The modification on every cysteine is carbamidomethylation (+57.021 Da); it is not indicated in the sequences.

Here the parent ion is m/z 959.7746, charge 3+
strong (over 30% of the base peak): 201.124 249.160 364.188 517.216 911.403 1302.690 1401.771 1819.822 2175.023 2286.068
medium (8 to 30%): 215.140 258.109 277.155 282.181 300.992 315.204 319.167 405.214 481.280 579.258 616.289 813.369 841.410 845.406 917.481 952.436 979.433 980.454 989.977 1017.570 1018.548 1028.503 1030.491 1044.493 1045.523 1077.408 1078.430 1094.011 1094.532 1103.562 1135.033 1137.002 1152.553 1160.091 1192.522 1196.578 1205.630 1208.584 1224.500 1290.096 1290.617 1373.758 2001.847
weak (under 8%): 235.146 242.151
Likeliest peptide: TVYLQSALSSSTSAEKFPS(+79.97)PHPS(+79.97)PAK
ID confidence: 0.90
Modified residues: phosphorylation on S19 and phosphorylation on S23
Formula: C121H191N31O46P2
Monoisotopic mass: 2876.3035 Da
Matched intensity: 35%
Bonds covered: 9 of 25
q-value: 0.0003
Order not fixed by the main ion series: T1-V2, L4-Q5, S6-L8, S9-K16, P18-S19, P20-H21, P22-S23, P24-K26
Peak annotations: 201.124 is b2 | 315.204 is y3 | 364.188 is b3 | 405.214 is int YLQ | 481.280 is y5-H3PO4 | 579.258 is y5 | 813.369 is y7 | 952.436 is y18-H3PO4^2 | 979.433 is y9-H3PO4 | 1044.493 is y20-H3PO4^2 | 1077.408 is y9 | 1137.002 is y21^2 | 1192.522 is y22-NH3^2 | 1208.584 is y23-H3PO4^2 | 1224.500 is y10 | 2001.847 is y18 | 2175.023 is y21-H3PO4

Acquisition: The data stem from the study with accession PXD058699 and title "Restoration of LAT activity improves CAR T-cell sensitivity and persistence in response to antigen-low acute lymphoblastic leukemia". The sample was taken from Homo sapiens. Protease: trypsin. MS used: Q Exactive HF-X. Charge deconvolution was applied to those fragments whose charge was readable.